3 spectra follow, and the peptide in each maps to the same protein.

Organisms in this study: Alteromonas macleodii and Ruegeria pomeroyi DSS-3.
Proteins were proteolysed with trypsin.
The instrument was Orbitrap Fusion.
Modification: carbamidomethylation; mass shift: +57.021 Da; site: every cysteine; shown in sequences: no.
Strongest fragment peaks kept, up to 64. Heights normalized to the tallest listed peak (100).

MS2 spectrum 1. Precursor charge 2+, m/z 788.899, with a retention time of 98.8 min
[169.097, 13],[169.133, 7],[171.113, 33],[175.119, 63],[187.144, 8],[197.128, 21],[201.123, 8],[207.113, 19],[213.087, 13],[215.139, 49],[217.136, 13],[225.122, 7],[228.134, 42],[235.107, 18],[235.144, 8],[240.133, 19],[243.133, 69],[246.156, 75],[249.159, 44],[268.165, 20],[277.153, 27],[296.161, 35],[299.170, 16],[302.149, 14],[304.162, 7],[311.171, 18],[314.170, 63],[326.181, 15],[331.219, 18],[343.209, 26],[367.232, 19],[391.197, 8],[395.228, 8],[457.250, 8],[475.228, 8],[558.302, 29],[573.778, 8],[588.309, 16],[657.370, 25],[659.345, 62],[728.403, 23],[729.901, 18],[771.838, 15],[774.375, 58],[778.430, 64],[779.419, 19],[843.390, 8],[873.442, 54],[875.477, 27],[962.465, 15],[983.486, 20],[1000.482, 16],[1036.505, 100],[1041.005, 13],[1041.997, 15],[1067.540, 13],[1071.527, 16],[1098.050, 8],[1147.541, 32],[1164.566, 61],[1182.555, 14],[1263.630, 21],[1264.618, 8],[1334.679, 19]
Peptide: ELAVQYVDALNDAR (prob. 99%)
Assignments:
ion	m/z
internal AV	171.113
y1	175.119
a2	215.139
b2-18	225.122
internal VQ	228.134
b2	243.133
y2	246.156
b3-18	296.161
internal AVQ	299.170
b3	314.170
internal VQY	391.197
b4-18	395.228
y4	475.228
y10-18^2	573.778
y5	588.309
y6	659.345
y7	774.375
y8	873.442
y9	1036.505
y10-17	1147.541
y10	1164.566
y11	1263.630
y12	1334.679

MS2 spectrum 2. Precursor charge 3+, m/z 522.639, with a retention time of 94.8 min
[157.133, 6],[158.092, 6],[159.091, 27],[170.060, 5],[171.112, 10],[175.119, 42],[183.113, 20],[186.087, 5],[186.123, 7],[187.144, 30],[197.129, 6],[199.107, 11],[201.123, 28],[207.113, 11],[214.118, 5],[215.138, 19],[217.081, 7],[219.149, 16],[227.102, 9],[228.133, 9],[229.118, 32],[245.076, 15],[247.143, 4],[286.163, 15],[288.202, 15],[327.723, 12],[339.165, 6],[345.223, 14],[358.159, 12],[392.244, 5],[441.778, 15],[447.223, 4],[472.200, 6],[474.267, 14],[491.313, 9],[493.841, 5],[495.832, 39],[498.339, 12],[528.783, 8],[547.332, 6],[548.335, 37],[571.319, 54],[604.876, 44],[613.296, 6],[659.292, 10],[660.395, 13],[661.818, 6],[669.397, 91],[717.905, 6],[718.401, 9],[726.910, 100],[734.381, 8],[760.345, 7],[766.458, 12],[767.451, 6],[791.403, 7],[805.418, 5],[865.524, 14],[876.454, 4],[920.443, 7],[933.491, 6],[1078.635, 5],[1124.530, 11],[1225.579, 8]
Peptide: LDELNVVERPLLR (prob. 99%)
Assignments:
ion	m/z
y1-17	158.092
y1	175.119
internal NV-28	186.123
a2	201.123
internal NV	214.118
internal DE-28	217.081
internal LN	228.133
b2	229.118
internal DE	245.076
y2	288.202
y5^2	327.723
b3	358.159
y6^2	392.244
y7^2	441.778
internal DELN	472.200
y8^2	491.313
y4	498.339
y9^2	548.335
y10^2	604.876
y11-18^2	660.395
y11^2	669.397
y12-18^2	717.905
y12-17^2	718.401
y12^2	726.910
y6-17	766.458
y7-17	865.524
y9-17	1078.635
Likely also present: TLVGQMGAAYPELGR [z=3] - b2 215.138, y3 345.223, y4 474.267, y5 571.319, y6 734.381, y7 805.418, y8 876.454

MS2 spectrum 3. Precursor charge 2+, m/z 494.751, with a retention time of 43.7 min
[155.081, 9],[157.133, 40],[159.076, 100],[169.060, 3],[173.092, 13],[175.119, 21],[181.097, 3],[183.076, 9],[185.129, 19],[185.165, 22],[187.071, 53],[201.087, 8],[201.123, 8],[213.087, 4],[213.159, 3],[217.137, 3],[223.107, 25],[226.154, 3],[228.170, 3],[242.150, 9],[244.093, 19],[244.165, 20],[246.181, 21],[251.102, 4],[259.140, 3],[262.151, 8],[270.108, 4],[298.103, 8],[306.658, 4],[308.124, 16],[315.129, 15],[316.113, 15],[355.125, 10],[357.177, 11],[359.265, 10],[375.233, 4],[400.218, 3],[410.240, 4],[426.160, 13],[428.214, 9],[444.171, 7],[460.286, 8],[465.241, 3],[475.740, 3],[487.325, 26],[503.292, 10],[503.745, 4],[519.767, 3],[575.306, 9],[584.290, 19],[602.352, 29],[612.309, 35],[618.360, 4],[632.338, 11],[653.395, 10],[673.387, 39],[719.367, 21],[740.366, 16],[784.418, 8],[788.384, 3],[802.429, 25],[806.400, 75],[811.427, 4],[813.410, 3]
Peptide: DAEADGAIVK (prob. 99%)
Assignments:
ion	m/z
a2	159.076
b2-18	169.060
b2	187.071
y2-18	228.170
internal GAI	242.150
internal ADG	244.093
y5^2	244.165
y2	246.181
b3-18	298.103
internal ADGA	315.129
b3	316.113
internal DGAI	357.177
y3	359.265
y5	487.325
y6	602.352
y7	673.387
y8-18	784.418
y8	802.429

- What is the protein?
  type I site-specific deoxyribonuclease (hsdR, Q5LPW4, Ruegeria pomeroyi).

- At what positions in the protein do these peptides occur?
  LDELNVVERPLLR (7-19), DAEADGAIVK (545-554), ELAVQYVDALNDAR (638-651).

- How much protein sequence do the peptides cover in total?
  3% coverage, from 37 of 1127 residues.